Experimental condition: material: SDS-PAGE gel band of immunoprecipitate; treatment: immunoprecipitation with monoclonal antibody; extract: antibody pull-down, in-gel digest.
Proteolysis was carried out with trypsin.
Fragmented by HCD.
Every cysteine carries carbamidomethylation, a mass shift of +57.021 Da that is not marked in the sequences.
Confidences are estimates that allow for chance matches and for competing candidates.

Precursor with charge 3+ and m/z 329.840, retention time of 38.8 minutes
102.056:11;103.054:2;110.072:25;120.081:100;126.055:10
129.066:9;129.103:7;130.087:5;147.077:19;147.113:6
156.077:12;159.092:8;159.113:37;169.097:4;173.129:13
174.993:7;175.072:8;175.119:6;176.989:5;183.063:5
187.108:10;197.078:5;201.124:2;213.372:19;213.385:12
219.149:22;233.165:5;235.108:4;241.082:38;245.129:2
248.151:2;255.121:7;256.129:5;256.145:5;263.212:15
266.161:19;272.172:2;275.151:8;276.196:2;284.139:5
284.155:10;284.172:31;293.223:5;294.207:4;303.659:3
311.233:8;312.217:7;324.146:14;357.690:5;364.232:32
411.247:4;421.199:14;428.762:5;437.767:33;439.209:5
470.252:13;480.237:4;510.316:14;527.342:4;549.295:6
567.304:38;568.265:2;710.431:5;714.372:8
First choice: SSVFPWHK (almost certain, 99%)
Molecular formula: C48H66N12O11; Theoretical neutral mass: 986.4974 Da; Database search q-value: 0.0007; From protein: Sterol regulatory element-binding protein cleavage-activating protein (SCAP, Q12770); Residues: 100-107; Observed mass: 986.498 Da; Residues the ladder does not order: none
What each peak is: 110.07 (immonium H), 120.08 (immonium F), 129.10 (y1-H2O), 130.09 (y1-NH3), 147.08 (a2), 147.11 (y1), 159.09 (immonium W), 175.07 (b2), 256.13 (b3-H2O), 266.16 (y2-H2O), 284.16 (y4^2), 284.17 (y2), 357.69 (y5^2), 421.20 (b7^2), 470.25 (y3), 549.30 (y4-H2O), 567.30 (y4), 568.27 (int. FPWH), 714.37 (y5)